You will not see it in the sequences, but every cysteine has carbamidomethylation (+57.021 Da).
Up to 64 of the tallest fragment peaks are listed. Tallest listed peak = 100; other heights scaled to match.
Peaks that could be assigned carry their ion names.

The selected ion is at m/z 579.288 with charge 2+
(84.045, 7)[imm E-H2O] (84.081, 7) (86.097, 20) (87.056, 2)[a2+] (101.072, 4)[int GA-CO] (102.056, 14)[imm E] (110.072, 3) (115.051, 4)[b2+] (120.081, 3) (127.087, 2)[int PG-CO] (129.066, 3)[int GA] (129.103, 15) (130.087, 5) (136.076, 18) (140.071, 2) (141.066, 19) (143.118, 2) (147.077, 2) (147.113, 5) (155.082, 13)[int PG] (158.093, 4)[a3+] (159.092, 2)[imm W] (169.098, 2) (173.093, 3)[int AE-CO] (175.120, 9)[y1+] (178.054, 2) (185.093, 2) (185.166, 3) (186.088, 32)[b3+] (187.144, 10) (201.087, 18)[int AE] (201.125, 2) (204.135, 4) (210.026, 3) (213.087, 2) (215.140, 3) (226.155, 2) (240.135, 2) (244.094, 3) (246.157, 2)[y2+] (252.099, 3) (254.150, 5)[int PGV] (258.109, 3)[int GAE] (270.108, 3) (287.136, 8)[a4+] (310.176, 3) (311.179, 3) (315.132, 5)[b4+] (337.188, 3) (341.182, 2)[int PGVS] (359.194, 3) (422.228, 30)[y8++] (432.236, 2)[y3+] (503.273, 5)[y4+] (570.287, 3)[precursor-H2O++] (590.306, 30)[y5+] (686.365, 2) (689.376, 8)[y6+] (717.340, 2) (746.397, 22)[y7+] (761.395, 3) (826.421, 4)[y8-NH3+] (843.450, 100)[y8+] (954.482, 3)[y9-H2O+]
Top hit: GGAEPGVSAWAR, probability 99%
PTMs: none
Calculated mass: 1156.5625 Da
Intensity explained: 68%
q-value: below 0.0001
Species: Gibberella zeae

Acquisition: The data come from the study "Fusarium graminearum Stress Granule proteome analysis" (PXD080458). Sample from Fusarium graminearum. The protein sample was treated with trypsin for digestion. Mass spectrometer: Q Exactive.